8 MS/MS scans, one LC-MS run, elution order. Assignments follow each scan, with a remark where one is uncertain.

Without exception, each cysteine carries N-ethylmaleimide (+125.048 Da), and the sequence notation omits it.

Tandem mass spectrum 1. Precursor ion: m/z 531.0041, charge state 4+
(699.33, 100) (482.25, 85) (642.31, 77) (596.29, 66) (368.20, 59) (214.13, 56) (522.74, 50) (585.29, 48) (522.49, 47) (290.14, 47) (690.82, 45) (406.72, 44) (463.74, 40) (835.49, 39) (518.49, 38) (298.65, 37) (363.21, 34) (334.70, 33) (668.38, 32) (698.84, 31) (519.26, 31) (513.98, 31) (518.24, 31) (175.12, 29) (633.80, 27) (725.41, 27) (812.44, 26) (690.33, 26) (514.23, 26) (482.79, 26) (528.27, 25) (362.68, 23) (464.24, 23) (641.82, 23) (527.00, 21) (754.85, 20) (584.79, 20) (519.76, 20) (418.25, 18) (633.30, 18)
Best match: RGPGNNQNNNQ(deam)NSGPGPNKR
Probability correct: 50%
Close rivals: RGPGNNQNNNQN(deam)SGPGPNKR - 15%; RGPGNNQNNN(deam)QNSGPGPNKR - 15%; RGPGNNQNN(deam)NQNSGPGPNKR - 10%
Positional isomers that this scan does not fully resolve.
Species: Drosophila melanogaster
Observed mass: 2119.987 Da
What each peak is, assuming the first: y1 175.12, b2 214.13, b6-NH3²⁺ 290.14, b6²⁺ 298.65, y6²⁺ 334.70, b7²⁺ 362.68, y7²⁺ 363.21, b4 368.20, y8²⁺ 406.72, y9²⁺ 463.74, b5-H2O 464.24, b5 482.25, y10-H2O²⁺ 519.26, y10-NH3²⁺ 519.76, y10²⁺ 528.27, y11²⁺ 585.29, b6 596.29, y12-H2O²⁺ 633.30, y12-NH3²⁺ 633.80, y12²⁺ 642.31, y6 668.38, y13-H2O²⁺ 690.33, y13-NH3²⁺ 690.82, y13²⁺ 699.33, y7 725.41, y14-NH3²⁺ 754.85, y8 812.44

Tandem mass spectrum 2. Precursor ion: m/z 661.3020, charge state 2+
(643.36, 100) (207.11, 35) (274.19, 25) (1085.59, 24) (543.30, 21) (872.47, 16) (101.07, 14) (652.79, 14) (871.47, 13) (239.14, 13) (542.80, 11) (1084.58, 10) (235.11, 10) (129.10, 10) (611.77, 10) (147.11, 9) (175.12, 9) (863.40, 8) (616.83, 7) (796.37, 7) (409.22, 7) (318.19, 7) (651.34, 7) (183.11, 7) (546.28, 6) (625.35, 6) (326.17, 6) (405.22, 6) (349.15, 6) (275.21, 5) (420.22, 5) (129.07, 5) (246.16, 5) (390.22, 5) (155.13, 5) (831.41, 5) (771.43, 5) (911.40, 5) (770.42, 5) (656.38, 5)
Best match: unassigned
Observed mass: 1320.589 Da

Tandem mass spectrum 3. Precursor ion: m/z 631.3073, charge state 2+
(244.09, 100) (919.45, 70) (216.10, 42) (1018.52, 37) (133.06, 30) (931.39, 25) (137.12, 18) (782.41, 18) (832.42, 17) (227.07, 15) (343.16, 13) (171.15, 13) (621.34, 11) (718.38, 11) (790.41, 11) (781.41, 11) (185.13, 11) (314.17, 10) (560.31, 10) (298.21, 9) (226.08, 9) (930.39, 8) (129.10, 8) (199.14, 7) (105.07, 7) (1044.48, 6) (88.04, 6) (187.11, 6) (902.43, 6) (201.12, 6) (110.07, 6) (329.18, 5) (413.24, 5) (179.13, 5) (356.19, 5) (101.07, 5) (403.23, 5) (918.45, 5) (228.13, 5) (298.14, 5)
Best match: DQVSNSAFVER(+10)
Probability correct: 99%
Error: +2.1 ppm
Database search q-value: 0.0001
Species: Drosophila melanogaster
Observed mass: 1260.600 Da
What each peak is: a1 88.04, Imm-Q 101.07, y1 185.13, internal VS 187.11, a2 216.10, b2-H2O 226.08, b2-NH3 227.07, internal QV 228.13, b2 244.09, y2 314.17, b3 343.16, y3 413.24, y4 560.31, y6 718.38, y7 832.42, y8-NH3 902.43, y8 919.45, y9 1018.52

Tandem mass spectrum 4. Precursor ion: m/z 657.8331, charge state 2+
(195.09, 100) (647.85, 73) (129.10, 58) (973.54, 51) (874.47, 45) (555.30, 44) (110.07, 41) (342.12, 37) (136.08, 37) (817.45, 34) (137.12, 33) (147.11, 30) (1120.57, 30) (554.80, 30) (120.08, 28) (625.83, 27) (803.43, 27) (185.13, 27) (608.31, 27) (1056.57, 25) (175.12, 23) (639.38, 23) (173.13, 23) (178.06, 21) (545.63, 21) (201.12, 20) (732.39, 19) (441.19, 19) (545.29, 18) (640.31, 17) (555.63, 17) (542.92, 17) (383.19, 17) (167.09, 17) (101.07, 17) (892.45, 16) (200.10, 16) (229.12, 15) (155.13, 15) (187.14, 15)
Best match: GHM(ox)VAAAFESLR(+10)
Probability correct: 99%
Error: +6.9 ppm
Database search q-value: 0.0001
Species: Drosophila melanogaster
Observed mass: 1313.652 Da
What each peak is: Imm-H 110.07, Imm-F 120.08, a2 167.09, y1 185.13, b2 195.09, b3 342.12, b4 441.19, p-CH4SO²⁺ 625.83, y6 732.39, y7 803.43, y8 874.47, y9 973.54, y10-CH4SO 1056.57, y10 1120.57

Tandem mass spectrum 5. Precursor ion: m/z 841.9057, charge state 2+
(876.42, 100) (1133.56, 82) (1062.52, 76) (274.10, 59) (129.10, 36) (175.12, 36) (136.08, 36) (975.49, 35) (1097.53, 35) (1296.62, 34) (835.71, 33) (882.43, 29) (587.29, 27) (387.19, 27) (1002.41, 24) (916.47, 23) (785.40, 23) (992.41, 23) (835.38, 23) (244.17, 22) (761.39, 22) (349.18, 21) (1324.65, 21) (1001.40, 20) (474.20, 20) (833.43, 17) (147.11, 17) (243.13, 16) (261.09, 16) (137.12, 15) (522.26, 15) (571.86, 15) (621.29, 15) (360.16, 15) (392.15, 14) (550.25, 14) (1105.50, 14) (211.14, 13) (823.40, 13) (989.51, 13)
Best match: SGELYASVN(deam)GNQISSR
Probability correct: 98%
Error: +3.6 ppm
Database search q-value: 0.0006
Observed mass: 1681.797 Da
What each peak is: Imm-Y 136.08, y1 175.12, internal EL 243.13, b3 274.10, y3 349.18, b4 387.19, a5 522.26, b5 550.25, b6 621.29, y7 761.39, y8 876.42, y9 975.49, y10 1062.52, y11 1133.56, y12 1296.62

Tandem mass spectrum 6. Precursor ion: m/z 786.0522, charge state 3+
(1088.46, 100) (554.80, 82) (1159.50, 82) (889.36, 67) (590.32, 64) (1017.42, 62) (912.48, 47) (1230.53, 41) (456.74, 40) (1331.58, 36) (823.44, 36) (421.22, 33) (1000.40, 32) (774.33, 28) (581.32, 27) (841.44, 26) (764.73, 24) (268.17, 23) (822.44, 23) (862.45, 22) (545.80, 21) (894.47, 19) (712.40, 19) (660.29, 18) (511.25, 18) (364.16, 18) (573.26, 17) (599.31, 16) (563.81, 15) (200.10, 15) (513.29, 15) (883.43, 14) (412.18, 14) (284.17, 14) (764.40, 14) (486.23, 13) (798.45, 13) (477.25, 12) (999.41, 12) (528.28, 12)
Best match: QATQVALEALTAAAQDNSSSDEK(+8)
Probability correct: 99%
Error: +2.8 ppm
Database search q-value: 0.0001
Species: Drosophila melanogaster
Observed mass: 2355.135 Da
What each peak is: b2 200.10, y2 284.17, b4-NH3 412.18, y4 486.23, b5-NH3 511.25, b5 528.28, y5 573.26, b6 599.31, y6 660.29, b7 712.40, y7 774.33, b8-H2O 823.44, b8 841.44, y8 889.36, b9-H2O 894.47, b9 912.48, y9-H2O 999.41, y9-NH3 1000.40, y9 1017.42, y10 1088.46, y11 1159.50, y12 1230.53, y13 1331.58

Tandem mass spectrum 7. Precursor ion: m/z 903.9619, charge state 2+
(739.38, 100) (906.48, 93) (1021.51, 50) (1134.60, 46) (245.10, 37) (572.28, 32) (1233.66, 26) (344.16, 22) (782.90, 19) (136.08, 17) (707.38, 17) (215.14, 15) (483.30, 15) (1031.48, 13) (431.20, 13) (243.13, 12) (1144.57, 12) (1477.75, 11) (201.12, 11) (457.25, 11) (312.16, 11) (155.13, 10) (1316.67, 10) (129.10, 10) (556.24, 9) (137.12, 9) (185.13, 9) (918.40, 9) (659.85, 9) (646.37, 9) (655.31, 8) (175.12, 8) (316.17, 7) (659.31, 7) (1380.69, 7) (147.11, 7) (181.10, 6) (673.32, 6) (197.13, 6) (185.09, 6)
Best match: EISPM(ox)VLDPYYTNLK(+8)
Probability correct: 99%
Error: +5.1 ppm
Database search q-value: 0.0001
Observed mass: 1805.909 Da
What each peak is: Imm-Y 136.08, y1-H2O 137.12, y1 155.13, internal SP 185.09, internal IS 201.12, a2 215.14, b2 243.13, internal PM(ox) 245.10, b3-H2O 312.16, internal PM(ox)V 344.16, internal SPM(ox)V 431.20, internal PM(ox)VL 457.25, y4 483.30, b5-H2O 556.24, internal PM(ox)VLD 572.28, y5 646.37, b6-H2O 655.31, b6 673.32, y12-CH4SO²⁺ 707.38, y12²⁺ 739.38, y13²⁺ 782.90, y7 906.48, y8 1021.51, y9 1134.60, y10 1233.66, y11 1380.69, y12 1477.75

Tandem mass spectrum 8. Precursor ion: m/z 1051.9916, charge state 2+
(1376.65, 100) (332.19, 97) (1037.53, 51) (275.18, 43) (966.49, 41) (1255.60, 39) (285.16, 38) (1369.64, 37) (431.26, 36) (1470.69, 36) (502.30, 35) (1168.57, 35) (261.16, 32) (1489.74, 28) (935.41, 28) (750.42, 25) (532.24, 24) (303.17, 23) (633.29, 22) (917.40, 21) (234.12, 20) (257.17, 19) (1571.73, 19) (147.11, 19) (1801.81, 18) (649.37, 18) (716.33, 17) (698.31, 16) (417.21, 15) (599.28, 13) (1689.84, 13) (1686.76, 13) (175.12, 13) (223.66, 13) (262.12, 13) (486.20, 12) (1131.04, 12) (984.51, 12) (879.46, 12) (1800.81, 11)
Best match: (ac)-LFNDTTNSMASETFAVANK
Probability correct: 70%
Observed mass: 2101.969 Da
What each peak is: y1 147.11, internal FN-CO 234.12, y2 261.16, internal FN 262.12, a2 275.18, b2-H2O 285.16, b2 303.17, y3 332.19, b3 417.21, y4 431.26, y5 502.30, b4 532.24, b5 633.29, y6 649.37, b6-H2O 716.33, y7 750.42, y8 879.46, b8-H2O 917.40, b8 935.41, y9 966.49, y10 1037.53, y11 1168.57, y12 1255.60, y13 1369.64, y14 1470.69, y15 1571.73, y16 1686.76, y17 1800.81, y17 13C 1801.81

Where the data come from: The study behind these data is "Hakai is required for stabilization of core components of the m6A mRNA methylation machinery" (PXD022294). Source organism: Drosophila melanogaster. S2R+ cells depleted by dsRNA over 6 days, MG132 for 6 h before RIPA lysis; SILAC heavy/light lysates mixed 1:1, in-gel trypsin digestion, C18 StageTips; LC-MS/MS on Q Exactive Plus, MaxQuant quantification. Sample conditions: strain: S2R+; material: cells; silac mix: Hakai knockdown (heavy) vs lacZ control knockdown (light), forward. Protease: trypsin. Spectra from Q Exactive Plus, fragmentation method HCD.